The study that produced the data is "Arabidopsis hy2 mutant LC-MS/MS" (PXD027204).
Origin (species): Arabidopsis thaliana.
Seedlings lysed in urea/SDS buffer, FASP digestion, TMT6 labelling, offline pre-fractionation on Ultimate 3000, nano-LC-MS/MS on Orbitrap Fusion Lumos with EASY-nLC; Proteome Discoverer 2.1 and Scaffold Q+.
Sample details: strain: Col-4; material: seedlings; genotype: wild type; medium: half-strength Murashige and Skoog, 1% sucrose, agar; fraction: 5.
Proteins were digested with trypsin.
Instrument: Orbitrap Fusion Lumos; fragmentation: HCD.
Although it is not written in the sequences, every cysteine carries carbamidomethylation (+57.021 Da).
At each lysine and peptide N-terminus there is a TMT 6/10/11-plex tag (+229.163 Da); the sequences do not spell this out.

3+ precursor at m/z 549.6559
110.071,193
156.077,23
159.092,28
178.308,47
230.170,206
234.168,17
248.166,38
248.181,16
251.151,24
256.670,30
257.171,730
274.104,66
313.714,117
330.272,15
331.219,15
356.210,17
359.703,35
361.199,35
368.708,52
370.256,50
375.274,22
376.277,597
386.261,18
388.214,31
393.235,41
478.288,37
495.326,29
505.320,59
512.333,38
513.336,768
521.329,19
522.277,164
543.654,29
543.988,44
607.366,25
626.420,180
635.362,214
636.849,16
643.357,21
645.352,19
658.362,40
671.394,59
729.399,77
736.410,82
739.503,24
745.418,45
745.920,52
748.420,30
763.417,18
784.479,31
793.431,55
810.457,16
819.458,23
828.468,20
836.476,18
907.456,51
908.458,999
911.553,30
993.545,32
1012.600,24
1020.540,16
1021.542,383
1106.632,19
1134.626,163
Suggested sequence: YEITGDLLHK - 0.99
PTMs: only the fixed ones; Molecular formula: C70[13C]8H125N15[15N]2O21; Error: +0.8 ppm; Matched intensity: 82%; Measured neutral mass: 1645.946 Da; Order taken from the database: none
Ions assigned:
110.071,193 [imm. H]
156.077,23 [unknown]
159.092,28 [unknown]
178.308,47 [unknown]
230.170,206 [intact tag]
234.168,17 [unknown]
248.166,38 [unknown]
248.181,16 [unknown]
251.151,24 [int. LH]
256.670,30 [unknown]
257.171,730 [y2^2+]
274.104,66 [int. TGD]
313.714,117 [y3^2+]
330.272,15 [unknown]
331.219,15 [unknown]
356.210,17 [unknown]
359.703,35 [unknown]
361.199,35 [unknown]
368.708,52 [unknown]
370.256,50 [y4^2+]
375.274,22 [unknown]
376.277,597 [y1]
386.261,18 [unknown]
388.214,31 [unknown]
393.235,41 [b1]
478.288,37 [unknown]
495.326,29 [y2-H2O]
505.320,59 [unknown]
512.333,38 [unknown]
513.336,768 [y2]
521.329,19 [unknown]
522.277,164 [b2]
543.654,29 [precursor-H2O^3+]
543.988,44 [precursor-H2O^3+ iso1]
607.366,25 [a3]
626.420,180 [y3]
635.362,214 [b3]
636.849,16 [unknown]
643.357,21 [unknown]
645.352,19 [unknown]
658.362,40 [unknown]
671.394,59 [unknown]
729.399,77 [unknown]
736.410,82 [b4]
739.503,24 [y4]
745.418,45 [unknown]
745.920,52 [unknown]
748.420,30 [unknown]
763.417,18 [unknown]
784.479,31 [unknown]
793.431,55 [b5]
810.457,16 [unknown]
819.458,23 [unknown]
828.468,20 [unknown]
836.476,18 [unknown]
907.456,51 [unknown]
908.458,999 [b6]
911.553,30 [y6]
993.545,32 [a7]
1012.600,24 [y7]
1020.540,16 [unknown]
1021.542,383 [b7]
1106.632,19 [a8]
1134.626,163 [b8]